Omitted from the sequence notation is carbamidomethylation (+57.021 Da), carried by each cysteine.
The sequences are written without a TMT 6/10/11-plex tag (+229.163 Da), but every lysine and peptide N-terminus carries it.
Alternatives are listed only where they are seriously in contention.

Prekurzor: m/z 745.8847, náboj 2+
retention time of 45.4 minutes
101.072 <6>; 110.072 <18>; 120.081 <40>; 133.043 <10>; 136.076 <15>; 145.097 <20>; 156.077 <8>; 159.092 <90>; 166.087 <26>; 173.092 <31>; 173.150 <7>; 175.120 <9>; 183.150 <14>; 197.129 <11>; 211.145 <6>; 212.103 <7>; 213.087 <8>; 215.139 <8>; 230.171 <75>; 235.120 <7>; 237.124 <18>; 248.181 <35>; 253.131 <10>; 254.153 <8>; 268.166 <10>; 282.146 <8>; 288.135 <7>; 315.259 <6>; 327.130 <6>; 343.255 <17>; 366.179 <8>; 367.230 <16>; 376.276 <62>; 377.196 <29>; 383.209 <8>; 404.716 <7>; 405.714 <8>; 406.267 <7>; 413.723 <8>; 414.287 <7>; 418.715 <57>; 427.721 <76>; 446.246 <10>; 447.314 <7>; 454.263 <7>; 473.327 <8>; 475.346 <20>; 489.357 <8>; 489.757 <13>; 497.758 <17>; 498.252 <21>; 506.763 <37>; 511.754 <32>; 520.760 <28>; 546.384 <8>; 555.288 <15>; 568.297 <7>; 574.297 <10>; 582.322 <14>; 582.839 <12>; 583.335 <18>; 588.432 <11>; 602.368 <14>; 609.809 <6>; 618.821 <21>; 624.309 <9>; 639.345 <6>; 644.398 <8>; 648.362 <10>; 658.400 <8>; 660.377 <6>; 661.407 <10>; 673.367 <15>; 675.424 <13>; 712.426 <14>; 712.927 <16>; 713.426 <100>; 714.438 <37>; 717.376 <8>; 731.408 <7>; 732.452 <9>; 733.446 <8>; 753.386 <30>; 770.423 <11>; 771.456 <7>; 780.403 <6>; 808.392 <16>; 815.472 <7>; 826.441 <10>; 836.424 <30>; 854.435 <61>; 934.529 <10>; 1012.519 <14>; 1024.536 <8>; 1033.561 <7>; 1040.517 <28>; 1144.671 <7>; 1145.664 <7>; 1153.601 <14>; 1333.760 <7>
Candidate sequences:
- HSQGNTWLTAF | 0.99
Theoretical neutral mass: 1489.7517 Da
Error: +2.1 ppm
Intensity explained: 43%
Bond coverage: 10 of 10
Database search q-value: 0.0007
Peptide ends: one end was not made by the enzyme
Peak annotations:
101.072,imm(Q)
110.072,imm(H)
120.081,imm(F)
159.092,imm(W)
166.087,y1
230.171,whole tag
237.124,y2
367.230,b1
377.196,b5^2
418.715,b6-H2O^2
427.721,b6^2
454.263,b2
511.754,b7-H2O^2
520.760,b7^2
568.297,b8-H2O^2
582.322,b3
618.821,b9-H2O^2
639.345,b4
753.386,b5
826.441,a6
836.424,b6-H2O
854.435,b6
1012.519,a7
1040.517,b7
1153.601,b8

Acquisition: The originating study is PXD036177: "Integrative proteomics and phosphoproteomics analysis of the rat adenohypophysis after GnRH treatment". Species of origin: Rattus norvegicus. Experimental condition: material: adenohypophysis; multiplexed conditions: negative control and GnRH (gonadorelin) treated. The digest was prepared with trypsin. Peptides were fragmented with HCD and the spectra were recorded on Q Exactive HF.